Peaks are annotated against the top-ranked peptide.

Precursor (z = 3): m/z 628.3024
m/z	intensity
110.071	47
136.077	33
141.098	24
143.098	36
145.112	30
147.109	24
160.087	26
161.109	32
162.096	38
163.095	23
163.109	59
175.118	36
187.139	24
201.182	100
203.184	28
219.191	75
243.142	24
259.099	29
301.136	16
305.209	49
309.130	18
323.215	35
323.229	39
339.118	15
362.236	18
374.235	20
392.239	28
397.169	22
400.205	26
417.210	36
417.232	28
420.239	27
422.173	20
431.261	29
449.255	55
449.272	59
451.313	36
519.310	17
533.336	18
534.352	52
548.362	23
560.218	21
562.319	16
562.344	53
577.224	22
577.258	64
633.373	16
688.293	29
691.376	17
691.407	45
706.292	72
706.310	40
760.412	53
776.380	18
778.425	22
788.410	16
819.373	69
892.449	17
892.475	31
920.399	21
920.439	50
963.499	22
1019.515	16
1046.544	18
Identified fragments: 175.12 is y_1 | 577.26 is y_5 | 706.29 is y_6 | 819.37 is y_7 | 920.44 is y_8 | 392.24 is b_1 | 449.27 is b_2 | 562.34 is b_3 | 778.43 is b_5 | 892.48 is b_6 | 963.50 is b_7 | 560.22 is y_5-NH3 | 688.29 is y_6-H2O | 431.26 is b_2-H2O | 760.41 is b_5-H2O | 1046.54 is b_8-H2O | 534.35 is a_3
Matches:
1. [iTRAQ8plex]-SGIESNATLEC[Carbamidomethyl]GGQR [99%]
Mods: an iTRAQ 8-plex tag on the N-terminus and carbamidomethylation on C11
Theoretical neutral mass: 1881.9157 Da
Mass error: -16.1 ppm
Explained intensity: 33%
Bond coverage: 10 of 14
Protein: aldehyde dehydrogenase (NAD(+)) (Ahy_B01g054897, A0A445AUI1)
Residues: 398-412
Precursor neutral mass: 1881.885 Da
Order not shown by the fragments: E4-S5, C11-Q14

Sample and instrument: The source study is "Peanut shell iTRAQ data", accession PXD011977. Organism(s): Arachis hypogaea. Recorded for this sample: run type: fraction series; material: shell; extract: high-pH reversed-phase peptide fraction; itraq channels: mixed treatment conditions. Proteolysis: trypsin. Note that the instrument was TripleTOF 5600.